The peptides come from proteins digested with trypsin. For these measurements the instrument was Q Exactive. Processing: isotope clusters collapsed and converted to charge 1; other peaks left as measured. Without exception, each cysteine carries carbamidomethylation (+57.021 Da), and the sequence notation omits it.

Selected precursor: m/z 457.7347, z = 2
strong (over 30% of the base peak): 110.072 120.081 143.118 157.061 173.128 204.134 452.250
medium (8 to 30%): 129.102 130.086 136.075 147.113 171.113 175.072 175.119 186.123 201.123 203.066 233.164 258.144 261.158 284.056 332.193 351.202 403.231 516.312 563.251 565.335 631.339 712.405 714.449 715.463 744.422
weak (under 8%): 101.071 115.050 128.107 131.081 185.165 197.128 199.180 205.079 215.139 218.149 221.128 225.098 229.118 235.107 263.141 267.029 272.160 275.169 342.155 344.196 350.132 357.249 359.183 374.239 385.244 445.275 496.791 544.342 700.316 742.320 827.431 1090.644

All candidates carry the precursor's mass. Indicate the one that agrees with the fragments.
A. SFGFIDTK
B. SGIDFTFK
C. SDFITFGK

Select C (SDFITFGK). Tally of matched b and y ions: 3 for A, 3 for B and 9 for C.

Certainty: confident, 99%
Ion assignments: [(120.081, "imm(F)"), (129.102, "y1-H2O"), (130.086, "y1-NH3"), (147.113, "y1"), (175.072, "a2"), (186.123, "y2-H2O"), (203.066, "b2"), (204.134, "y2"), (350.132, "b3"), (351.202, "y3"), (452.250, "y4"), (565.335, "y5"), (712.405, "y6"), (827.431, "y7")]